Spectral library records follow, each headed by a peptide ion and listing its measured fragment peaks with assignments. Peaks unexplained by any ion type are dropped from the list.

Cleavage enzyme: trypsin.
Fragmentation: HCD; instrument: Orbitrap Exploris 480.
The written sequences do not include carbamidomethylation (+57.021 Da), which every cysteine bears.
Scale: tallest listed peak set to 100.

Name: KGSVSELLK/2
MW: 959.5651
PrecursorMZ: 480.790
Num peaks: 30
101.107 8 a1
102.055 3 immonium E
129.102 100 y1-H2O
130.086 32 y1-NH3
147.113 64 y1
169.097 8 b2-NH3
186.124 7 b2
242.185 4 y2-H2O
256.129 4 b3-NH3
260.196 19 y2
330.166 2 internal-SEL
372.224 2 b4
373.278 8 y3
471.783 9 precursor-H2O 2+
472.276 39 precursor-NH3 2+
502.322 2 y4
570.288 4 b6-H2O
571.275 4 b6-NH3
588.296 15 b6
673.384 5 a7
683.371 5 b7-H2O
684.362 10 b7-NH3
688.421 6 y6
701.382 33 b7
775.457 19 y7
786.472 6 a8
796.457 4 b8-H2O
814.465 28 b8
815.456 16 y8-NH3
832.476 92 y8
Certainty: 99%

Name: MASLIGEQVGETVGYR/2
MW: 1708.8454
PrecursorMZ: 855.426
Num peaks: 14
175.118 20 y1
272.105 12 b3-H2O
290.115 16 b3
375.204 9 a4
385.187 23 b4-H2O
395.202 9 y3
403.198 14 b4
781.382 31 y7
880.449 18 y8
1008.511 18 y9
1119.552 9 y10-H2O
1137.555 12 y10
1194.572 100 y11
1307.656 30 y12
Certainty: 99%

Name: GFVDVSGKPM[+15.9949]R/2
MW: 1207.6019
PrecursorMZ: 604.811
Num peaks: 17
120.081 27 immonium F
175.119 37 y1
177.102 72 a2
205.097 87 b2
304.166 23 b3
419.198 78 b4
453.230 20 y8 2+
502.764 29 y9 2+
540.328 36 y5-CH4SO
572.807 55 precursor-CH4SO 2+
627.355 52 y6-CH4SO
691.354 100 y6
726.428 17 y7-CH4SO
790.419 40 b8
841.448 53 y8-CH4SO
905.446 68 y8
1004.517 19 y9
Certainty: 99%